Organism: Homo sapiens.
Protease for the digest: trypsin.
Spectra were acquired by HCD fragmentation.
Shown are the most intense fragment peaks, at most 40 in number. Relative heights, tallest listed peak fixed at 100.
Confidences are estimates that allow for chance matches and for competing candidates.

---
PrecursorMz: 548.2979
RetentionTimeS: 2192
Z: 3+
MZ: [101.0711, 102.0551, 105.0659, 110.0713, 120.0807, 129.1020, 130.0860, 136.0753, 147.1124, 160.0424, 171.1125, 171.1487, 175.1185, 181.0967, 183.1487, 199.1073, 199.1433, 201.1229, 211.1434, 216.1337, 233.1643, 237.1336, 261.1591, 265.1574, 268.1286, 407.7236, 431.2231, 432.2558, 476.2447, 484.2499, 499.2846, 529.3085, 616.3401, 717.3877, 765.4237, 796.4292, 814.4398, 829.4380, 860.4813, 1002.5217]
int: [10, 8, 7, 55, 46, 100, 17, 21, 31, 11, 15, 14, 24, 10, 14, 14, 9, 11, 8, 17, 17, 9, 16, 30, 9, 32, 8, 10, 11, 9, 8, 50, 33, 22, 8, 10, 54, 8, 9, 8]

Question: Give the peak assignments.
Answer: 175.12 (y1); 432.26 (y4); 529.31 (y5); 265.16 (y5 2+); 616.34 (y6); 717.39 (y7); 814.44 (y8); 407.72 (y8 2+); 1002.52 (y10); 216.13 (b2); 431.22 (b4); 829.44 (b8); 796.43 (y8-H2O); 199.11 (b2-NH3); 183.15 (int(PI-CO)); 201.12 (int(IS)); 211.14 (int(PI)); 101.07 (immonium Q)

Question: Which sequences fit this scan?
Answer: SKQSPISTPTSPGSLR
Reliability: confident, 99%